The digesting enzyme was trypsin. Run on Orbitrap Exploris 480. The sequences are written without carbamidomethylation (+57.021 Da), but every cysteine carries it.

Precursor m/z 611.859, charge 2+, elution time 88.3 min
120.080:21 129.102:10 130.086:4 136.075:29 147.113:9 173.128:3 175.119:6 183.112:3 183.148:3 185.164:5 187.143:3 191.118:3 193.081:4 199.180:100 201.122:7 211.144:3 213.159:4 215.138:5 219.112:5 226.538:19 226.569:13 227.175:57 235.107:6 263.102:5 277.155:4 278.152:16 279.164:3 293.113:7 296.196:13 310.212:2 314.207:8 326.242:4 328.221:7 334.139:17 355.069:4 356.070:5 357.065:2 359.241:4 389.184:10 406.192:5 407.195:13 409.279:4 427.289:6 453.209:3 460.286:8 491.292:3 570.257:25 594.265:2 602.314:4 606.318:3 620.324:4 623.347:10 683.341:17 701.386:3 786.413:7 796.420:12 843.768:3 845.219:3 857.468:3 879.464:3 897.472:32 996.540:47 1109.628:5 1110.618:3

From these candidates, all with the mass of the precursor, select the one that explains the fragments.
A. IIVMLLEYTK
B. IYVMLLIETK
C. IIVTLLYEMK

Candidate C. b and y ions that find a matching peak: 6 for A, 3 for B and 12 for C.

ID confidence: 99%
Fragment matches:
mz,ion
129.10,y1-H2O
130.09,y1-NH3
136.08,Imm-Y
147.11,y1
173.13,int(VT-CO)
183.11,int(VT-H2O)
185.16,int(IV-CO)
187.14,int(TL-CO)
199.18,a2
201.12,int(VT)
213.16,int(IV)
215.14,int(TL)
227.18,b2
277.16,int(LY)
278.15,y2
293.11,int(YE)
296.20,int(IVT-H2O)
310.21,int(TLL-H2O)
314.21,int(IVT)
326.24,b3
328.22,int(TLL)
389.18,y3-H2O
406.19,int(LYE)
407.20,y3
409.28,b4-H2O
427.29,b4
570.26,y4
683.34,y5
796.42,y6
879.46,y7-H2O
897.47,y7
996.54,y8
1109.63,y9